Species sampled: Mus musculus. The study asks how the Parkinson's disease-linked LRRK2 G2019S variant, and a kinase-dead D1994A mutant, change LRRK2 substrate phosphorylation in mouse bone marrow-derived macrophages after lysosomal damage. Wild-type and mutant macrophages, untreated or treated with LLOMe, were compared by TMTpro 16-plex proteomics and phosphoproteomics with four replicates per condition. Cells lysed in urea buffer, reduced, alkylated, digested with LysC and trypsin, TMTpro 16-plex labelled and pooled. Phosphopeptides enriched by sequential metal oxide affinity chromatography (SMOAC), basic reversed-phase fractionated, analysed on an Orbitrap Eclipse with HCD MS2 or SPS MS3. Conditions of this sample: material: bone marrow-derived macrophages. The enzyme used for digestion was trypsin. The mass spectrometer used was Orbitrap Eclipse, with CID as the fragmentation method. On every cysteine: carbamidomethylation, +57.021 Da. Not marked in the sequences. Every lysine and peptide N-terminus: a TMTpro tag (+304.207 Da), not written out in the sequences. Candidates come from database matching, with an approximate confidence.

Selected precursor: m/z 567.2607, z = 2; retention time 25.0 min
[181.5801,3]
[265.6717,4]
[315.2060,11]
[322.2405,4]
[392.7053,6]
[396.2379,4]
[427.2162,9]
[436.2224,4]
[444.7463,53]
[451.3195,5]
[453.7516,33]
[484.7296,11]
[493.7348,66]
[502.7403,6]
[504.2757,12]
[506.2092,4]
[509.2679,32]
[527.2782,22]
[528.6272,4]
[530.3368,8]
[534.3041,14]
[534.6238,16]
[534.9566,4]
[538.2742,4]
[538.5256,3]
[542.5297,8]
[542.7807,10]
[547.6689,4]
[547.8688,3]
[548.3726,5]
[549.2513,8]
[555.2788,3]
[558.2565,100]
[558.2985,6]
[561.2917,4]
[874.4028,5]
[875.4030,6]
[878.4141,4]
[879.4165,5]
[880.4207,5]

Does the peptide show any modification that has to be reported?
Yes - phosphorylation on S2.

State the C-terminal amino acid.
Glutamate [E].

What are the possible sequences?
1) RS(ph)VGSDE: 0.98

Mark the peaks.
506.21 y5
392.71 b4^2+
436.22 b5^2+ +S
493.73 b6^2+ +D
530.34 b2-H3PO4
427.22 b5-H2O^2+
444.75 b6-H3PO4^2+
484.73 b6-H2O^2+
558.26 p-H2O^2+

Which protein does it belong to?
Translocon-associated protein subunit alpha (Ssr1, Q9CY50), residues 280 to 286.

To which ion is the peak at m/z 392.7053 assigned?
The signal at m/z 392.7053 corresponds to b4^2+, namely the first 4 residues (RSVG), charge 2+.